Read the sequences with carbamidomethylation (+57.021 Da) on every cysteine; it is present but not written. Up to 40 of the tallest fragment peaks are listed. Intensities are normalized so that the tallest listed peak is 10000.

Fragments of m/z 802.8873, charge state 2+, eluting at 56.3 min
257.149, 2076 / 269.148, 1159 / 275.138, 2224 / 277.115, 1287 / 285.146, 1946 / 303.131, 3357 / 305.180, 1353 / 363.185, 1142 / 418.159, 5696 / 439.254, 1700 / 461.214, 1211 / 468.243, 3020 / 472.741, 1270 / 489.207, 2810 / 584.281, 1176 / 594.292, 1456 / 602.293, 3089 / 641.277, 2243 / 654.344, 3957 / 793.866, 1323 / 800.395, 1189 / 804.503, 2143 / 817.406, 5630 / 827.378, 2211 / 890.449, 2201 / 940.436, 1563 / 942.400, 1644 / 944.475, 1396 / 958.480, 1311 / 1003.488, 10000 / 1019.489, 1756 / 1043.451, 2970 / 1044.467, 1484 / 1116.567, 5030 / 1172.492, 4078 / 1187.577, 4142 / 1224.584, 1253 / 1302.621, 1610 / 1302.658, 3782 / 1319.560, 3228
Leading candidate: SSQWLWYSVYASK
Assignment confidence: 99%
Mods: none
Theoretical neutral mass: 1603.7671 Da
Precursor mass error: -4.4 ppm
Bond coverage: 7 of 12
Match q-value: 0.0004
Fragment matches: 305.18 y3; 468.24 y4; 654.34 y6; 817.41 y7; 1003.49 y8; 1116.57 y9; 1302.66 y10; 303.13 b3; 489.21 b4; 602.29 b5; 584.28 b5-H2O; 275.14 a3; 461.21 a4

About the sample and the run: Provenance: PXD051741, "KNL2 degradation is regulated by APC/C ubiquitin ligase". Sample source (organism): Arabidopsis thaliana. The sample: extract: IgG bead affinity purification, in-gel tryptic digest. Digestion: trypsin. Acquisition was done on maXis.